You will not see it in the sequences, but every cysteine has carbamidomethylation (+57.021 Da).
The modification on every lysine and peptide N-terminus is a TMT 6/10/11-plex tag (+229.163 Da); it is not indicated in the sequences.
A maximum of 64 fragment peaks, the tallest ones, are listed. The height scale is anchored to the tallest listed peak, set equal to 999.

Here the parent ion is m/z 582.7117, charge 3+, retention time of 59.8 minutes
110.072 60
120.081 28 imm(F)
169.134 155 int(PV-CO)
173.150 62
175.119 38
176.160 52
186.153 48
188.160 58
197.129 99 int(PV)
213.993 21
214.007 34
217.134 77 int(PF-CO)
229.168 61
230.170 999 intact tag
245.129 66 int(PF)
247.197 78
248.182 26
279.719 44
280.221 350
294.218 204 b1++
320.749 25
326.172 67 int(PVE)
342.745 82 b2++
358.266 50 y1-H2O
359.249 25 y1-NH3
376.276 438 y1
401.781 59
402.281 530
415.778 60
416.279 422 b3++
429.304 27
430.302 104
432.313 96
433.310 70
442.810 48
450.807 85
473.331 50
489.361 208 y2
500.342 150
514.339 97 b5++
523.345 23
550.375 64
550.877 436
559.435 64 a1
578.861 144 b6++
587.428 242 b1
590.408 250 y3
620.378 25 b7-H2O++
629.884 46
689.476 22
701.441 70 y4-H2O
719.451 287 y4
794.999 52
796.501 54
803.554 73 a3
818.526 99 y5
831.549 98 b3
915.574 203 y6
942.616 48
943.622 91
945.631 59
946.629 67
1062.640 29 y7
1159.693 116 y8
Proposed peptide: KPFPVETLK - very high
Elemental formula: C75[13C]12H143N14[15N]3O19; Precursor mass error: +4.2 ppm; Backbone bonds with an ion: 8 of 8; From protein: Titin (Ttn, A2ASS6); Location: 8292-8300; Taxon: Mus musculus; Neutral mass: 1745.113 Da; Order not fixed by the main ion series: none

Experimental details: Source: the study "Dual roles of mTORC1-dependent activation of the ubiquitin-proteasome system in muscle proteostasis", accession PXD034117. Sample: Mus musculus. Peptides were produced with trypsin as the protease. The data come from Q Exactive HF.